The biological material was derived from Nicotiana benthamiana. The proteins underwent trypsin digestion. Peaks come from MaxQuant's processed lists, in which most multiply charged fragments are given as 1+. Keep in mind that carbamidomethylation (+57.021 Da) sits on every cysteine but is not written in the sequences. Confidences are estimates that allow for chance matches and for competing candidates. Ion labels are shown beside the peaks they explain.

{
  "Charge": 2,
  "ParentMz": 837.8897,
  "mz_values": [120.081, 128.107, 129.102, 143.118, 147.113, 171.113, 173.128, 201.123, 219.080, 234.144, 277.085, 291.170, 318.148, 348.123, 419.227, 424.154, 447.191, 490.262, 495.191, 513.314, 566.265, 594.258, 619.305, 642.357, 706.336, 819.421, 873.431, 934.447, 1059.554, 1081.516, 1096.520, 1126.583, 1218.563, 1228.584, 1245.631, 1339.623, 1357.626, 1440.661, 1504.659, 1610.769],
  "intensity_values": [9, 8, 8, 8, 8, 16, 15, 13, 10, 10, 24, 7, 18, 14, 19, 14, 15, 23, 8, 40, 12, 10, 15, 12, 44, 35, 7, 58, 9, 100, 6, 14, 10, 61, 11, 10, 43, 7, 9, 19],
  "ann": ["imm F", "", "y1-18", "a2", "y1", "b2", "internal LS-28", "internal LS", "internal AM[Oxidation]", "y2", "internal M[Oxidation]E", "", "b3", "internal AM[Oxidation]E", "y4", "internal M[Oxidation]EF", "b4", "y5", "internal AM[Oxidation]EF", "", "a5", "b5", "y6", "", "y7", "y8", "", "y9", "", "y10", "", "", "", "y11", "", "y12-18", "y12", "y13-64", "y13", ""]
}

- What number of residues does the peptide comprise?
  Length: 15 residues.

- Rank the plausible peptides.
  {"VAM[Oxidation]EFFDLSEAGQSK": "firm"}

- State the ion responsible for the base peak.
  Identity of m/z 1081.516: y10 - the last 10 residues (FDLSEAGQSK), charge 1+.

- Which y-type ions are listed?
  y1, y2, y4, y5, y6, y7, y8, y9, y10, y11, y12 and y13.